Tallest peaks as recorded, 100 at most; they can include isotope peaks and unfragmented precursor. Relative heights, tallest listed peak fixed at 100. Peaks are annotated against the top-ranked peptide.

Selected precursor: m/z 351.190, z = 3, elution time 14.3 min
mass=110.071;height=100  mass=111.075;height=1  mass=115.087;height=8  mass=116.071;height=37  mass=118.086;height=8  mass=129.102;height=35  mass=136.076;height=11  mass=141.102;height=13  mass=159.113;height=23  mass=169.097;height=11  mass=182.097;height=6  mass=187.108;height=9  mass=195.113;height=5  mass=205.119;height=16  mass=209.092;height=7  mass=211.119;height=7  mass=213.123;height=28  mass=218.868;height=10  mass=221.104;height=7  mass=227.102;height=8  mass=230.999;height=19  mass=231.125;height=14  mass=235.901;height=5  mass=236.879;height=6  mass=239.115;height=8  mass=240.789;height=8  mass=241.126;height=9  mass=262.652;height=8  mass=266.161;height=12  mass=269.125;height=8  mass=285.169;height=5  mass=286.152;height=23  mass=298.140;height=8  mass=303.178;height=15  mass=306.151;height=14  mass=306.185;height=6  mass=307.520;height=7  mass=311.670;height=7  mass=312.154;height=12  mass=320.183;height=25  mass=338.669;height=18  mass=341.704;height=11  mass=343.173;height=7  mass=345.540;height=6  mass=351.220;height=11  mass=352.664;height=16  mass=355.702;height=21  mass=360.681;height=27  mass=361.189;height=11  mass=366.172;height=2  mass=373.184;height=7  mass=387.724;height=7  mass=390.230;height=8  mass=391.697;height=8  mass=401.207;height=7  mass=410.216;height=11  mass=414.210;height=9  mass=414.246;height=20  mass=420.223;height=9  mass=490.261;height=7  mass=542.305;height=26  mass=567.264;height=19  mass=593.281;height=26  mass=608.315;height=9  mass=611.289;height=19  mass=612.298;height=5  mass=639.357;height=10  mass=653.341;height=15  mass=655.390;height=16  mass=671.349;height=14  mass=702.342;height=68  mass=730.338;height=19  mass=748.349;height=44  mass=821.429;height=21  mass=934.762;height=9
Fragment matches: 116.07 y1 +P, 213.12 y2 +P, 286.15 b2 +RE, 414.25 b3 +K, 542.31 b4 +Q, 639.36 b5 +P, 320.18 b5^2+, 355.70 b6^2+ +A, 420.22 b7^2+ +E, 195.11 y2-H2O, 269.13 b2-NH3, 262.65 b4-H2O^2+, 311.67 b5-NH3^2+, 821.43 b7-H2O, 298.14 int(PAE)
Candidate: REKQPAEPP
Certainty: confident, 99%
Alternatives: none found
Modifications: none
Explained intensity: 23%
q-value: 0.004
Species: Homo sapiens

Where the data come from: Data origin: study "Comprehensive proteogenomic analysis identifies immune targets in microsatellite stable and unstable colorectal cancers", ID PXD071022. Species of origin: Homo sapiens. The sample: material: primary tumor tissue (large intestine); clinical group: colorectal adenocarcinoma; extract: HLA class I peptides (W6/32 immunoprecipitation). Was there a digestion step? No, the peptides were measured without protease treatment. Data were collected on Orbitrap Ascend.